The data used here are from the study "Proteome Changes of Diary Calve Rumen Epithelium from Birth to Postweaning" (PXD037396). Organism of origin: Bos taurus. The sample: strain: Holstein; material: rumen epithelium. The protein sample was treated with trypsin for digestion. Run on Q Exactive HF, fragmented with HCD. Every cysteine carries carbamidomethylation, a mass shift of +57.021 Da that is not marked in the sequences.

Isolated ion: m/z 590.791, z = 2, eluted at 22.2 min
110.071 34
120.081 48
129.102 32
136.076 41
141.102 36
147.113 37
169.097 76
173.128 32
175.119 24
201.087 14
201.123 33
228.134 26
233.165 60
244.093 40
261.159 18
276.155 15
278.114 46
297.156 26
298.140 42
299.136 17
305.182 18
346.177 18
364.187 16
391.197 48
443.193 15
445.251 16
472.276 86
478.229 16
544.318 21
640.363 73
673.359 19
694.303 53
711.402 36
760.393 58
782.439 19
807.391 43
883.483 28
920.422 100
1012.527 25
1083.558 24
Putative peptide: FLCSEVQAAR [99%]
Modifications: only the fixed ones | Formula: C50H81N15O16S | Calculated mass: 1179.5706 Da | Backbone bonds with an ion: 6 of 9 | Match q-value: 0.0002 | Taxon: Bos taurus
Ions assigned:
y8 920.422
a2 233.165
y7 760.393
imm(F) 120.081
y1 175.119
y5 544.318
y6 673.359
b2 261.159
y4 445.251
Likely also present: GDAMIMEETGK, charge 2, m/z 591.26; its peaks: y1 147.113, b3 244.093, y3 305.182, y6 694.303, y7 807.391